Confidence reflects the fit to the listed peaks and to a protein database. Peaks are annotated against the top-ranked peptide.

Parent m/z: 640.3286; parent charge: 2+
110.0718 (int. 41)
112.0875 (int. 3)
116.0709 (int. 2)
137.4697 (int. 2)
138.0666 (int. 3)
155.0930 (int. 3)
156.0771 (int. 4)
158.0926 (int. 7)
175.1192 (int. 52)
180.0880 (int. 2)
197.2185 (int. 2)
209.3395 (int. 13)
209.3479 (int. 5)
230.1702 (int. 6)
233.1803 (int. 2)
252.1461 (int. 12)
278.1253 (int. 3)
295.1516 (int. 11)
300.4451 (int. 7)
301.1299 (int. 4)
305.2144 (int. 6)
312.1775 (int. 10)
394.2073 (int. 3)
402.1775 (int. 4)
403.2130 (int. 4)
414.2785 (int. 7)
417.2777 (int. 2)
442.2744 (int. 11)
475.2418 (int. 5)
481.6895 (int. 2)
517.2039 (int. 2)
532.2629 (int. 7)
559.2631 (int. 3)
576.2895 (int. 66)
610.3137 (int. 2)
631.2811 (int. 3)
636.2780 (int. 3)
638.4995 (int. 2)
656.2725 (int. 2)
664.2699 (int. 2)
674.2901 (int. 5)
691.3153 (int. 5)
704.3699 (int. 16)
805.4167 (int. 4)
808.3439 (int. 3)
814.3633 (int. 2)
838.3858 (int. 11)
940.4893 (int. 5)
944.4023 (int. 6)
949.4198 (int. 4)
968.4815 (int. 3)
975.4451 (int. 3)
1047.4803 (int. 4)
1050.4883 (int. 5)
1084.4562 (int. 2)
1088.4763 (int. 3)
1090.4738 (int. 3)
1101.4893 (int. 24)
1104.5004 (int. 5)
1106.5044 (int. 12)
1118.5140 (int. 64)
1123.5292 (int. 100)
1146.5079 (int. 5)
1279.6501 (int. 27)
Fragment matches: 110.0718 is imm(H) | 112.0875 is imm(R-NH3) | 158.0926 is y1-NH3 | 175.1192 is y1 | 295.1516 is y2-NH3 | 301.1299 is int(YH) | 305.2144 is whole tag | 312.1775 is y2 | 394.2073 is b4-H2O++ | 402.1775 is int(TYH) | 403.2130 is b4++ | 414.2785 is a1 | 442.2744 is b1 | 475.2418 is y3 | 517.2039 is int(DTYH) | 559.2631 is y4-NH3 | 576.2895 is y4 | 674.2901 is y5-NH3 | 691.3153 is y5 | 704.3699 is b3 | 805.4167 is b4 | 838.3858 is y6 | 940.4893 is a5 | 968.4815 is b5 | 1279.6501 is parent
ID: (+304.21)-HFDTYHR
P(correct): 99%
PTMs: a TMTpro tag on the N-terminus; Formula: C52[13C]7H83N15[15N]2O15; Calculated mass: 1278.6430 Da; Bond coverage: 6 of 6; Protein match: Plakophilin-2 (PKP2, Q99959); Position in protein: 213-219; Species: Homo sapiens; Precursor neutral mass: 1278.643 Da

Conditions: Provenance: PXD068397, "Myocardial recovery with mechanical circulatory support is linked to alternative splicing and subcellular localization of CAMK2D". Derived from Homo sapiens. The digest was prepared with trypsin. The measurements were made on Q Exactive HF-X. Charge deconvolution was applied to those fragments whose charge was readable.